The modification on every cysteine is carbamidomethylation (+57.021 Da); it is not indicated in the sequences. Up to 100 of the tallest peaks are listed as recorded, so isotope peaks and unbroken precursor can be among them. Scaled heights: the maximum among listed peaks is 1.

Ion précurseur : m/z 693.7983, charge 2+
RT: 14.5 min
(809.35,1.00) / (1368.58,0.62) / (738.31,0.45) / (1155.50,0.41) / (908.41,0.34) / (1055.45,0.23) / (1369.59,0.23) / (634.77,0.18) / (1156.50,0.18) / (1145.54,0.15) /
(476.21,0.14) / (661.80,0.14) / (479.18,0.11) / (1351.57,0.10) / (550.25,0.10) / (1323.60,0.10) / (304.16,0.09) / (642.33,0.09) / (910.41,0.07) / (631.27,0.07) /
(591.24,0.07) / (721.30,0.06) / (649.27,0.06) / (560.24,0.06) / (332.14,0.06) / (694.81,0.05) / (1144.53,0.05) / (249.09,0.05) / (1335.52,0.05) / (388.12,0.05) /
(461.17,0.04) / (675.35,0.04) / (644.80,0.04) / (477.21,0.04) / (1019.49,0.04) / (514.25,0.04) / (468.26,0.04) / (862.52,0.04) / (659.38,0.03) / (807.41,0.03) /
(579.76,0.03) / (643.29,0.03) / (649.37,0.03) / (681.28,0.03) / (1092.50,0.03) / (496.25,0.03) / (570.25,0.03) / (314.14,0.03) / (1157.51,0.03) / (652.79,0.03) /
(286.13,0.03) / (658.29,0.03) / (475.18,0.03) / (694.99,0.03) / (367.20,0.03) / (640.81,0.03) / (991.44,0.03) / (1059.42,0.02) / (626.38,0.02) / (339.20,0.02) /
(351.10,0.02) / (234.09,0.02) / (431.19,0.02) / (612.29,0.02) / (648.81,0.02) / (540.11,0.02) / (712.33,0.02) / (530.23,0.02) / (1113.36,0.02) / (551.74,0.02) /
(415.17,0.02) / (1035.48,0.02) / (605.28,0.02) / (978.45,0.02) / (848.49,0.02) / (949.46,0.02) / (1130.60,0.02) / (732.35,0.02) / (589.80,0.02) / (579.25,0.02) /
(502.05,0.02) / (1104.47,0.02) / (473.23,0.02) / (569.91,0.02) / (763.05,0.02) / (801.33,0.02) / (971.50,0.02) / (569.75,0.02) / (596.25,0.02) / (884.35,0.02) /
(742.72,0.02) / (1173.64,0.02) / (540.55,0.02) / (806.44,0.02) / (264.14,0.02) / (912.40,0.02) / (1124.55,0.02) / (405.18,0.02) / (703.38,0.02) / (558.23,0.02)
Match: TETM(+15.99)VAFDGDER
Match confidence: very strong
Chemical formula: C56H87N15O24S
Share of listed intensity explained: 46%
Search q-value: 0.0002
Annotated peaks: 304.16 y2 | 476.21 y4 | 591.24 y5 | 738.31 y6 | 809.35 y7 | 405.18 y7^2 | 908.41 y8 | 1055.45 y9 | 332.14 b3 | 479.18 b4 | 1092.50 y10-CH4SO | 569.75 y10-H2O^2 | 570.25 y10-NH3^2 | 634.77 y11-NH3^2 | 314.14 b3-H2O | 461.17 b4-H2O | 514.25 b5-CH4SO | 560.24 b5-H2O | 631.27 b6-H2O | 732.35 b7-CH4SO | 661.80 parent-CH4SO^2 | 249.09 internal-TM(+15.99) | 477.21 y4 iso1

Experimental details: The specimen is from Phytophthora nicotianae. Sample details: material: zoospore flagella membrane fraction; time: zoospore stage; medium: V8 liquid medium, then 2% water agar for 7 days, zoospores released in water; extract: membrane-enriched (Mem-PER), SDS-PAGE gel band in-gel tryptic digest. For digestion, trypsin was used. Acquisition instrument: timsTOF Pro.